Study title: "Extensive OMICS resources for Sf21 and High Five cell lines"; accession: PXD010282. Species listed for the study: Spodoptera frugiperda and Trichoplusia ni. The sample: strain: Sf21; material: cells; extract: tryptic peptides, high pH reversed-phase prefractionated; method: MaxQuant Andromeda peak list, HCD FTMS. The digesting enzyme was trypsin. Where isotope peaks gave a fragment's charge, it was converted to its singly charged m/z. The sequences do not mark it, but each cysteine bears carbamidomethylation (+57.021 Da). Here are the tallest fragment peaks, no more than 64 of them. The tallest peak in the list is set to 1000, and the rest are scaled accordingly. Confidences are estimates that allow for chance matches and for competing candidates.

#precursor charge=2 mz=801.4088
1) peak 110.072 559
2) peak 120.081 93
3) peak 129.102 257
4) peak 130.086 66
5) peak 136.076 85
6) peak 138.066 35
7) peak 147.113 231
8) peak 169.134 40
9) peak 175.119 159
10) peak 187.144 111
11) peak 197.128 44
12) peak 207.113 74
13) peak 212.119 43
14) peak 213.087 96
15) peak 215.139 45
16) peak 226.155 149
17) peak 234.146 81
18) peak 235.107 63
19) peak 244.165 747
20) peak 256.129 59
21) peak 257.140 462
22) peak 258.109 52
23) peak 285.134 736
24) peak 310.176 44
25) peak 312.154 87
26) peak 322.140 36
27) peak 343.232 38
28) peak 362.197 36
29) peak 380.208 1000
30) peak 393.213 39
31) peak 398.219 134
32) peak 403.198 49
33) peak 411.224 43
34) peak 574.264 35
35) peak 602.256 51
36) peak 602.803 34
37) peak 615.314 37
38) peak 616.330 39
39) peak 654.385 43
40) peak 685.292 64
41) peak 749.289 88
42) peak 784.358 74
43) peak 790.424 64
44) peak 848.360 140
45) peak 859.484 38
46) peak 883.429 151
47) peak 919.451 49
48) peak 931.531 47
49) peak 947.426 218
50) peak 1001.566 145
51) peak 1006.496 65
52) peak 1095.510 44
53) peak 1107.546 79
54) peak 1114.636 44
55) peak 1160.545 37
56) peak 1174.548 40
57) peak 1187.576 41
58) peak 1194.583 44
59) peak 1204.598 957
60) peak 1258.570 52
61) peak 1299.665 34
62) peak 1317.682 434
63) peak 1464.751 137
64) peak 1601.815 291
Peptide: HFLPTSECQTLIR
ID confidence: near certain
Calculated mass: 1600.8032 Da
Precursor error: -0.1 ppm
Order not shown by the fragments: S6-E7, C8-I12
Peak annotations: 380.208 (b3-H2O), 1204.598 (y10), 285.134 (b2), 110.072 (immonium H), 257.140 (a2), 1317.682 (y11), 1601.815 (prec), 175.119 (y1), 1464.751 (y12), 398.219 (b3), 187.144 (internal-TL-CO), 120.081 (immonium F), 1107.546 (y9), 1006.496 (y8), 790.424 (y6), 215.139 (internal-TL), 197.128 (internal-TL-H2O), 1187.576 (y10-NH3), 602.803 (y10 2+), 1299.665 (y11-H2O)